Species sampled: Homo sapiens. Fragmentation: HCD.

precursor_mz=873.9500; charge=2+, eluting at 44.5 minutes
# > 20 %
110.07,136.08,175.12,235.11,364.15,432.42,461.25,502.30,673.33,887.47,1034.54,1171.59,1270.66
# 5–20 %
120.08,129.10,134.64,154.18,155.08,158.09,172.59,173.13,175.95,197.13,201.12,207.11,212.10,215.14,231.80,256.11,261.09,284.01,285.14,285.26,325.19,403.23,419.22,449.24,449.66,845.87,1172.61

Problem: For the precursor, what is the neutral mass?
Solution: From (m/z − 1.00728) × 2 we get 1745.885 Da.

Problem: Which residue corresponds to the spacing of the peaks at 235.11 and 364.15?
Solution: The peaks are 129.04 apart, matching glutamate (E) with residue mass 129.04.

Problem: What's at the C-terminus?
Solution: R = arginine.

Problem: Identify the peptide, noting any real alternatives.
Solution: YAEIVHFTLPDGTQR (confidence 99%)

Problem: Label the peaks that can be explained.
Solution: 110.07 [H immonium] | 120.08 [F immonium] | 136.08 [Y immonium] | 158.09 [y1-NH3] | 175.12 [y1] | 197.13 [int TL-H2O] | 207.11 [a2] | 215.14 [int TL] | 235.11 [b2] | 285.14 [int HF] | 364.15 [b3] | 461.25 [y4] | 673.33 [y6] | 887.47 [y8] | 1034.54 [y9] | 1171.59 [y10] | 1270.66 [y11]